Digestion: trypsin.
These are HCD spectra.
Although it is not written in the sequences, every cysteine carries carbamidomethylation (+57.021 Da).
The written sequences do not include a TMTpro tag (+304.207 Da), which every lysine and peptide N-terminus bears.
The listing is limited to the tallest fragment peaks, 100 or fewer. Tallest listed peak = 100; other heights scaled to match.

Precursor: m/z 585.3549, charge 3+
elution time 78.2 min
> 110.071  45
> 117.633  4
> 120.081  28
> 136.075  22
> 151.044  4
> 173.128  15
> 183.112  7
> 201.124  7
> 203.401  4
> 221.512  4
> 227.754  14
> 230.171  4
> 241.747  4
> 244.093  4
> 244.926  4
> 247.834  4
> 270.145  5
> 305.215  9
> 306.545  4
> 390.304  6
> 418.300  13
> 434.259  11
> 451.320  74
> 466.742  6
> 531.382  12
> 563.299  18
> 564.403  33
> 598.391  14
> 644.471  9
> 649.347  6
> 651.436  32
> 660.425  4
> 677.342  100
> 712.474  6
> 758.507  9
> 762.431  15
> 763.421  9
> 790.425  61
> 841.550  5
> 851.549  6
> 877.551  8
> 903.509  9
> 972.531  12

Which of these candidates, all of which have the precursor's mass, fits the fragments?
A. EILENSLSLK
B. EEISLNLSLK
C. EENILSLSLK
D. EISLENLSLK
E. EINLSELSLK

C, that is, EENILSLSLK. How many b and y ions match? 7 for A, 6 for B, 9 for C, 4 for D and 4 for E.

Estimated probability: 99%
Peak annotations:
677.342: b3
451.320: y1
790.425: b4
564.403: y2
651.436: y3
563.299: b2
173.128: internal-LS-CO
762.431: a4
972.531: b6-H2O
434.259: b1
305.215: cleaved tag
903.509: b5
183.112: internal-LS-H2O
201.124: internal-LS
851.549: y5
649.347: a3
244.093: internal-EN